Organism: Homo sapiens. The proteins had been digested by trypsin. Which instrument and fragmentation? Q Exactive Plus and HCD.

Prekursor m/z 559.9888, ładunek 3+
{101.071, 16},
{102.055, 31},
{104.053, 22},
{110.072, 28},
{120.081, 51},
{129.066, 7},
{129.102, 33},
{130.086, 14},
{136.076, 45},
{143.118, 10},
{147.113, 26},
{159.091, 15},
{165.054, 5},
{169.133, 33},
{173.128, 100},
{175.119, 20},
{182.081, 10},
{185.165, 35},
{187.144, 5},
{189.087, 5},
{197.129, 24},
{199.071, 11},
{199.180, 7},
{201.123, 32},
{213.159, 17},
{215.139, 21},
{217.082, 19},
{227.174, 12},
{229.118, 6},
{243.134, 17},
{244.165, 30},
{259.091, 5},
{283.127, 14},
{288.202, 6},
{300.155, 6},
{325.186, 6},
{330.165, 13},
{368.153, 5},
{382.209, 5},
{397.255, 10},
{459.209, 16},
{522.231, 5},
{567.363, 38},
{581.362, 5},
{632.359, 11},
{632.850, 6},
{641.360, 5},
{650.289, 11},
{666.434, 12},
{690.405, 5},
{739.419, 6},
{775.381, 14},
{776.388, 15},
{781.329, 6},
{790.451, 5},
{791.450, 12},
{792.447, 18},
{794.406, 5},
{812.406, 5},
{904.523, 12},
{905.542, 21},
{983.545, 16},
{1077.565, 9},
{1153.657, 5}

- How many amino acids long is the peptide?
  Length: 16 residues.

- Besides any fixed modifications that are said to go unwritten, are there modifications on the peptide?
  No, none.

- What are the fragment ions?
  y1 147.113
y3 397.255
y5 567.363
y6 666.434
y9 983.545
y11 1153.657
y12 2+ 641.360
y14 2+ 739.419
b2 201.123
y1-H2O 129.102
y1-NH3 130.086
y12-H2O 2+ 632.359
y12-NH3 2+ 632.850
a2 173.128
internal PVQ 325.186
internal LSE 330.165
internal PVQG 382.209
Q immonium 101.071
E immonium 102.055
H immonium 110.072

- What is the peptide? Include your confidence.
  SLPVQGLSETVGILHK - secure, 99%

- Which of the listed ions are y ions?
  y1, y3, y5, y6, y9, y11, y12 and y14.

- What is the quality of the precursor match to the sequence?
  Calculation gives m/z 559.9893, hence an error of -0.9 ppm.

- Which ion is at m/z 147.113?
  Peak m/z 147.113 -> y1: the last residue (K), charge 1+.

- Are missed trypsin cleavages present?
  Missed sites: 0.